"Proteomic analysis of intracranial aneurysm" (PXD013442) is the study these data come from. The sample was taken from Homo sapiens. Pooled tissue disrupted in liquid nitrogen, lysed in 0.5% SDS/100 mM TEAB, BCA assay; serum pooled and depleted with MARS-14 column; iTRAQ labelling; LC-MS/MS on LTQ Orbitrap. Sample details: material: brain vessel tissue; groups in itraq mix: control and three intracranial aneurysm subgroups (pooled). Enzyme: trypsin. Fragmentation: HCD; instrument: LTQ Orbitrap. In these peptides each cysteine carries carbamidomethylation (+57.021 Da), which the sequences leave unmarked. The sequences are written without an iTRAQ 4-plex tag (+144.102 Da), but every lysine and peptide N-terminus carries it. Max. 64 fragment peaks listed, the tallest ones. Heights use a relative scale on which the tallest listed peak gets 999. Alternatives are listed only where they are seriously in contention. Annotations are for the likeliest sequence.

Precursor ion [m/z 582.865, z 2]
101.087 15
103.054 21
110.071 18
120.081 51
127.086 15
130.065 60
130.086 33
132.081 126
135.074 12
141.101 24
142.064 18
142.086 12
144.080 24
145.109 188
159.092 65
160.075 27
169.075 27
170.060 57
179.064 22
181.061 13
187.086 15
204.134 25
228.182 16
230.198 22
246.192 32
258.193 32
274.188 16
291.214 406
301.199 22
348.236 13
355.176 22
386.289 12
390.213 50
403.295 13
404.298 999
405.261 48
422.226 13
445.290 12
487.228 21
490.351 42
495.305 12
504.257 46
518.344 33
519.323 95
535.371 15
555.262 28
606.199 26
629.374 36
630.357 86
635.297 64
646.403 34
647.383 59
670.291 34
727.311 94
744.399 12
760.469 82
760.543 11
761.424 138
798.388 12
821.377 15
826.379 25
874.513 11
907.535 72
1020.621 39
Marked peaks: 404.298: y(2); 291.214: y(1); 145.109: tag ion; 761.424: b(5); 519.323: y(3); 630.357: y(4)-NH3; 760.469: y(5); 907.535: y(6); 647.383: y(4); 120.081: immonium F; 405.261: b(2); 490.351: a(3); 629.374: b(4)-NH3; 646.403: b(4); 518.344: b(3); 258.193: b(1); 230.198: a(1); 274.188: y(1)-NH3; 744.399: b(5)-NH3; 386.289: y(2)-H2O; 874.513: b(6)
Proposed peptide: IFLQDIK
Confidence: 99%
Modifications: only the fixed ones | Calculated mass: 1163.7158 Da | Matched intensity: 66% | Backbone bonds with an ion: 6 of 6 | From protein: Ferritin heavy chain (FTH1, P02794) | Position in protein: 81-87 | Species: Homo sapiens | Observed mass: 1163.715 Da | Order not fixed by the main ion series: none